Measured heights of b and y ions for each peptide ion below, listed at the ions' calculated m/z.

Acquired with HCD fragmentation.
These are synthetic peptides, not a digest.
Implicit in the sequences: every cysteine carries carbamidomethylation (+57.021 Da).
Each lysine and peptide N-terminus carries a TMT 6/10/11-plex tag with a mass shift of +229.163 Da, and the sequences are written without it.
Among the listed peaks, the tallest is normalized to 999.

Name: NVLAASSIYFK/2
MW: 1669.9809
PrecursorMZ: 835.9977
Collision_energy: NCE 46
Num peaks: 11
344.213 999 b1
376.276 190 y1
443.282 500 b2
523.344 100 y2
556.366 320 b3
627.403 200 b4
686.407 50 y3
698.440 80 b5
785.472 40 b6
799.492 10 y4
872.504 20 b7

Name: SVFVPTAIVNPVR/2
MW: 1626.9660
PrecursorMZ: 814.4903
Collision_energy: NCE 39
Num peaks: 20
175.119 260 y1
317.202 549 b1
371.240 180 y3
416.271 609 b2
485.283 70 y4
563.339 999 b3
584.352 60 y5
662.407 679 b4
697.436 40 y6
768.473 30 y7
860.508 50 b6
869.520 50 y8
931.545 170 b7
966.573 959 y9
1044.629 80 b8
1065.641 160 y10
1212.710 250 y11
1257.740 40 b10
1311.778 110 y12
1453.862 30 b12

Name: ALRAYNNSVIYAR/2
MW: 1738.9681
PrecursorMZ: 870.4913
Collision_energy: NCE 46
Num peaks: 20
175.119 999 y1
246.156 210 y2
301.207 659 b1
409.219 130 y3
414.291 290 b2
459.772 80 b6++
516.793 350 b7++
522.303 100 y4
560.309 539 b8++
570.393 100 b3
609.843 140 b9++
666.385 40 b10++
708.404 40 y6
918.536 60 b6
936.490 60 y8
1032.579 80 b7
1099.553 40 y9
1119.611 130 b8
1170.590 70 y10
1218.679 60 b9

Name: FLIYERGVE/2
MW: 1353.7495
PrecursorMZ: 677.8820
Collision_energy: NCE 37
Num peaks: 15
148.060 260 y1
247.129 110 y2
377.239 779 b1
460.251 480 y4
490.323 739 b2
526.311 539 b6++
554.821 280 b7++
589.294 100 y5
603.407 999 b3
604.355 110 b8++
752.357 310 y6
766.470 539 b4
865.441 320 y7
895.513 390 b5
978.525 549 y8

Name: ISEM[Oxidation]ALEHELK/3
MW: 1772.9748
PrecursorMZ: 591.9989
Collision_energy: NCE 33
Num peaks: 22
343.254 80 b1
376.276 549 y1
378.234 809 y4++
430.286 50 b2
442.756 110 y5++
489.360 999 y2
499.298 60 y6++
534.816 40 y7++
559.329 160 b3
578.797 290 b8++
608.334 20 y8++
618.402 909 y3
643.318 250 b9++
699.860 60 b10++
706.364 130 b4
716.371 70 y10++
755.461 509 y4
777.401 460 b5
884.504 200 y5
890.485 160 b6
997.588 20 y6
1019.528 350 b7

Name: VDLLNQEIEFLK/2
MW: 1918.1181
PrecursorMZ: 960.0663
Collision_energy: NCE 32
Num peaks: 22
329.239 360 b1
376.276 689 y1
444.266 999 b2
489.360 320 y2
557.350 539 b3
636.428 430 y3
670.434 519 b4
765.471 380 y4
784.477 290 b5
878.555 320 y5
912.535 230 b6
1007.597 240 y6
1041.578 410 b7
1135.656 190 y7
1154.662 260 b8
1249.699 470 y8
1283.704 350 b9
1362.783 240 y9
1430.773 220 b10
1475.867 310 y10
1543.857 200 b11
1590.894 260 y11

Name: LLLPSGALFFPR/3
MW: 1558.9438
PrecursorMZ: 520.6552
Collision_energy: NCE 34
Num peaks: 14
175.119 150 y1
272.172 190 y2
343.254 150 b1
419.240 300 y3
456.338 599 b2
496.272 90 y9++
566.309 829 y4
569.422 999 b3
679.393 330 y5
750.430 120 y6
807.451 260 y7
810.529 240 b6
881.566 310 b7
894.483 280 y8

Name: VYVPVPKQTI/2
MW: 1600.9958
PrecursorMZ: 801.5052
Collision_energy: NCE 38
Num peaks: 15
329.239 699 b1
408.263 20 y5++
492.302 999 b2
591.370 719 b3
621.405 80 b7++
685.434 100 b8++
688.423 50 b4
718.466 40 y4
735.958 40 b9++
787.492 200 b5
815.519 909 y5
914.587 50 y6
1011.640 410 y7
1110.708 60 y8
1273.772 50 y9

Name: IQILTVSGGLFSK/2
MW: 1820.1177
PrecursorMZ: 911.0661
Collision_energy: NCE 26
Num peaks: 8
343.254 500 b1
471.313 500 b2
584.397 500 b3
697.481 500 b4
897.597 500 b6
924.535 999 y7
1124.651 500 y9
1237.735 500 y10

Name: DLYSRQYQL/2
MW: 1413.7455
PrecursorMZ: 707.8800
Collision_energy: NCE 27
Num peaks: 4
345.197 10 b1
642.333 20 b8++
707.383 70 y5
708.377 999 b4